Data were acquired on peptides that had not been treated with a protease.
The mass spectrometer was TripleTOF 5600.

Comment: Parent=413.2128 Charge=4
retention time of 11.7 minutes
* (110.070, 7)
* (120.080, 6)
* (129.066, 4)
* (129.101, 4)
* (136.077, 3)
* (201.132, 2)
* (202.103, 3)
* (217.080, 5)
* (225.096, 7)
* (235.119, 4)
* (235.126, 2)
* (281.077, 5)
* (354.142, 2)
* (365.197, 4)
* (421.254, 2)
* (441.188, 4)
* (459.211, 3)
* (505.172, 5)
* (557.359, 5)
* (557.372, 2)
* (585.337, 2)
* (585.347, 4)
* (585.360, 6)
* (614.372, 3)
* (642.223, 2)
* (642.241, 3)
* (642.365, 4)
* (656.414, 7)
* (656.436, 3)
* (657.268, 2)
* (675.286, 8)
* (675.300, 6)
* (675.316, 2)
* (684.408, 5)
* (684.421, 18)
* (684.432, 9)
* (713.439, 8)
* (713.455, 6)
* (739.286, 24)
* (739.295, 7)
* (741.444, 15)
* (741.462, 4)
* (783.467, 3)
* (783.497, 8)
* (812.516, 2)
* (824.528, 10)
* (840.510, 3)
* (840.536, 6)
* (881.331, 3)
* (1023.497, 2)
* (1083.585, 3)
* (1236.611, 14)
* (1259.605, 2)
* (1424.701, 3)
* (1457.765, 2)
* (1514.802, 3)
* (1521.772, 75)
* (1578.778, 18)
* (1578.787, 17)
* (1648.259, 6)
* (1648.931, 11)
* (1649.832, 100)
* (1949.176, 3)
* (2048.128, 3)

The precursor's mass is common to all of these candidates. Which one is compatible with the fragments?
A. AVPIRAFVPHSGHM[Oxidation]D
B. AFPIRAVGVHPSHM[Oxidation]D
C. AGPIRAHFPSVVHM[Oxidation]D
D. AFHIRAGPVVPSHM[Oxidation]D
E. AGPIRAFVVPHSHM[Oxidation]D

AGPIRAFVVPHSHM[Oxidation]D, option E.

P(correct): 99%
Explained peaks:
| m/z | ion |
|---|---|
| 110.070 | imm. H |
| 120.080 | imm. F |
| 129.066 | b2 |
| 217.080 | y2-CH4SO |
| 281.077 | y2 |
| 354.142 | y3-CH4SO |
| 459.211 | internal PHSH |
| 505.172 | y4 |
| 585.347 | internal PIRAF |
| 642.223 | y5 |
| 675.286 | y6-CH4SO |
| 684.421 | internal PIRAFV |
| 739.286 | y6 |
| 1424.701 | y12 |
| 1457.765 | y13-CH4SO |
| 1514.802 | y14-CH4SO |
| 1521.772 | y13 |
| 1578.787 | y14 |
| 1649.832 | prec |